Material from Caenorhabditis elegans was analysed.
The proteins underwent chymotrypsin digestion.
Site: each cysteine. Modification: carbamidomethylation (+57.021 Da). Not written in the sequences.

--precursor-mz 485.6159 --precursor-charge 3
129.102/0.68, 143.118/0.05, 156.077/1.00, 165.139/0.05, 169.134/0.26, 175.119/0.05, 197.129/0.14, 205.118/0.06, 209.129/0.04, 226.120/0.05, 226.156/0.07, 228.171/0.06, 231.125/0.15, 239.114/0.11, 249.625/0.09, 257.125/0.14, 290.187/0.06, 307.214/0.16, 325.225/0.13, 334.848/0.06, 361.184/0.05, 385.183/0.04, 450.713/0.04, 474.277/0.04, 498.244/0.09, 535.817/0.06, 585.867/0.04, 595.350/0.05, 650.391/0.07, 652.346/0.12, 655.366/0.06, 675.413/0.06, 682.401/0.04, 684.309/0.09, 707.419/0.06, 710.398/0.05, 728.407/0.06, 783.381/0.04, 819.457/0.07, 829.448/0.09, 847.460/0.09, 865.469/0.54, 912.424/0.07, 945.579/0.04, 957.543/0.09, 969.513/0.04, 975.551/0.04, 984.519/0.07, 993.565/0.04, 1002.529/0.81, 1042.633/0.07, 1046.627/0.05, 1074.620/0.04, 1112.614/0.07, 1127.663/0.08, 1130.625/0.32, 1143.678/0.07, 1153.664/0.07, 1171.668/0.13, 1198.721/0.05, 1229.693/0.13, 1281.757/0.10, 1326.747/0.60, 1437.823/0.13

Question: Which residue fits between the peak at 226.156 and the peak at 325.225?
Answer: It works out to 99.069, which fits valine (V) (residue mass 99.068).

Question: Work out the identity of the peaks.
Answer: 156.077: y1+, 257.125: y2+, 385.183: y4+, 652.346: y7+, 865.469: y9+, 1002.529: y10+, 1130.625: y11+, 1229.693: y12+, 1326.747: y13+, 226.156: b2+, 325.225: b3+, 1198.721: b12+, 650.391: b13++, 239.114: y2-H2O+, 847.460: y9-H2O+, 984.519: y10-H2O+, 1112.614: y11-H2O+, 655.366: y13-NH3++, 209.129: b2-NH3+, 307.214: b3-H2O+, 1281.757: b13-H2O+, 169.134: int. PV-CO, 197.129: int. PV, 228.171: int. VK

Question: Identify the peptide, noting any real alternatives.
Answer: KPVKHGRPGIGATH
Reliability: 99%